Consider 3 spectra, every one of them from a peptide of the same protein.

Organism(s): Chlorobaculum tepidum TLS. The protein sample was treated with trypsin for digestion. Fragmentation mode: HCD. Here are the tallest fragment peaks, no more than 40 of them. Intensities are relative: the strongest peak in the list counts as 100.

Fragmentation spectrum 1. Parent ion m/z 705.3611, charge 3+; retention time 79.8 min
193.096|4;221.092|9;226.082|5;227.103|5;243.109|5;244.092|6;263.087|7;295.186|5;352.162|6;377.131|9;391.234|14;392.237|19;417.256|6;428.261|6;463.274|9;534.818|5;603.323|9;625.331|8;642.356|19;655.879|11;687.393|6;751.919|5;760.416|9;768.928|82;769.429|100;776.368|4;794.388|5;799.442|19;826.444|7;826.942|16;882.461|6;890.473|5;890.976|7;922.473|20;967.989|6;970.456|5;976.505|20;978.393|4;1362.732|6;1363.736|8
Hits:
- YGNQDPEIERIPVGEGGKR, 99%
Assignments: 769.429 y14 2+ 13C, 768.928 y14 2+, 799.442 y8, 655.879 y12 2+, 760.416 y14-NH3 2+, 221.092 b2, 603.323 y6, 625.331 internal PEIER, 826.444 y15 2+, 890.976 y16 2+ 13C, 417.256 y4, 244.092 internal GEG, 890.473 y16 2+, 534.818 y10 2+, 226.082 internal GEG-H2O, 193.096 a2, 776.368 b14-NH3 2+

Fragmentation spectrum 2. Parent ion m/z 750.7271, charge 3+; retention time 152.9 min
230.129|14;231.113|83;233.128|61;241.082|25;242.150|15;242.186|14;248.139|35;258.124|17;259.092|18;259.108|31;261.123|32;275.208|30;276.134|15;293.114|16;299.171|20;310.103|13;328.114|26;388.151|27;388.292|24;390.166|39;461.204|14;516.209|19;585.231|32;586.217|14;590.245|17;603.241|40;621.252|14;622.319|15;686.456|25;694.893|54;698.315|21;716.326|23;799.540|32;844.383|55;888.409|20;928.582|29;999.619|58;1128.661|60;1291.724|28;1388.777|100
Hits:
- QFEESIQPYEAELNAIIKK, 99%
Assignments: 1388.777 y12, 233.128 internal PY-CO, 1128.661 y10, 999.619 y9, 844.383 b7-H2O, 694.893 y12 2+, 603.241 b5-H2O, 390.166 internal PYE, 248.139 a2, 261.123 internal PY, 799.540 y7, 259.108 b2-NH3, 275.208 y2, 928.582 y8, 1291.724 y11, 388.151 b3-NH3, 686.456 y6, 241.082 internal EE-H2O, 388.292 y3, 716.326 b6-H2O, 299.171 internal LNA, 516.209 b4-H2O, 259.092 internal EE, 590.245 internal PYEAE, 258.124 b2-H2O, 293.114 internal YE, 242.150 internal IQ, 276.134 b2, 621.252 b5, 461.204 internal PYEA, 242.186 internal IK

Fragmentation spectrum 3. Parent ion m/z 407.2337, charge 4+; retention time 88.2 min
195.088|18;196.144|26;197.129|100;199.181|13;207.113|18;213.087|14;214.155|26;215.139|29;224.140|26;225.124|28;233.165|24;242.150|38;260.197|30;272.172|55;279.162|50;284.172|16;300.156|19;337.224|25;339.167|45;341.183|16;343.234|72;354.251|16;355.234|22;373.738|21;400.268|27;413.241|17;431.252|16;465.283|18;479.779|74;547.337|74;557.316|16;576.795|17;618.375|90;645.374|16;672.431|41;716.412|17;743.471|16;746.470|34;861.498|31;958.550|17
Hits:
- QLLQANPDKAFKPR, 99%
Assignments: 618.375 y5, 547.337 y4, 479.779 y8 2+, 272.172 y2, 242.150 b2, 746.470 y6, 861.498 y7, 225.124 b2-NH3, 400.268 y3, 214.155 a2, 224.140 b2-H2O, 337.224 b3-H2O, 355.234 b3, 373.738 y6 2+, 465.283 b4-H2O, 958.550 y8, 341.183 internal PDK, 431.252 y7 2+, 213.087 internal PD

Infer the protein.
Uncharacterized protein (CT0291, Q8KFN1).

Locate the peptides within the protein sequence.
QFEESIQPYEAELNAIIKK (55-73), QLLQANPDKAFKPR (105-118), YGNQDPEIERIPVGEGGKR (138-156).

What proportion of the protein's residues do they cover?
Residues covered: 52; residues in the protein: 163; coverage: 32%.